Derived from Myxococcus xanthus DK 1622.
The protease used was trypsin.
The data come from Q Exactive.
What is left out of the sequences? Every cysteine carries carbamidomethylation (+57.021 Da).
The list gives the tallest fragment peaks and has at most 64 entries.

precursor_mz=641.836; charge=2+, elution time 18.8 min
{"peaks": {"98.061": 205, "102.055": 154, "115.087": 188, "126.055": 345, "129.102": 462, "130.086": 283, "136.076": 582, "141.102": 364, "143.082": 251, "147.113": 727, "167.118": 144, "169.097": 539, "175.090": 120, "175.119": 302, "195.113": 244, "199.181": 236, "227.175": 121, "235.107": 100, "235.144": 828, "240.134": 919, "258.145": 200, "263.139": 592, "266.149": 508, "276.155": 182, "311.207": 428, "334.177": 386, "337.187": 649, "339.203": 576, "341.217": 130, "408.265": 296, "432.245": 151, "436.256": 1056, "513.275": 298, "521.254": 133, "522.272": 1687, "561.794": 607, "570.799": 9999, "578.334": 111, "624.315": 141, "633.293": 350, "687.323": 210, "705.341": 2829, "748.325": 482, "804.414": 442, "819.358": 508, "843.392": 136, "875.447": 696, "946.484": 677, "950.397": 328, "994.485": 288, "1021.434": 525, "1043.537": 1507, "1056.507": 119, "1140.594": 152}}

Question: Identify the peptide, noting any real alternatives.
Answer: AAPPAAVPSSGTEK 0.99

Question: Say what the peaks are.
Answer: 570.799 y12 2+ | 705.341 y7 | 522.272 y11 2+ | 1043.537 y11 | 436.256 internal-PPAAV | 240.134 b3 | 147.113 y1 | 875.447 y9 | 946.484 y10 | 337.187 b4 | 561.794 y12-H2O 2+ | 339.203 internal-PAAV | 169.097 internal-AP | 266.149 internal-APP | 129.102 y1-H2O | 804.414 y8 | 141.102 internal-AP-CO | 130.086 y1-NH3 | 143.082 b2 | 195.113 internal-PP | 258.145 y2-H2O | 115.087 a2 | 276.155 y2 | 102.055 imm(E) | 1140.594 y12 | 167.118 internal-PP-CO | 521.254 y5 | 578.334 b7
Further peaks fit a co-eluting peptide: VYAMADGQTGDR (2+), giving 175.119 y1 | 263.139 b2 | 334.177 b3 | 633.293 y6 | 748.325 y7 | 819.358 y8 | 950.397 y9 | 1021.434 y10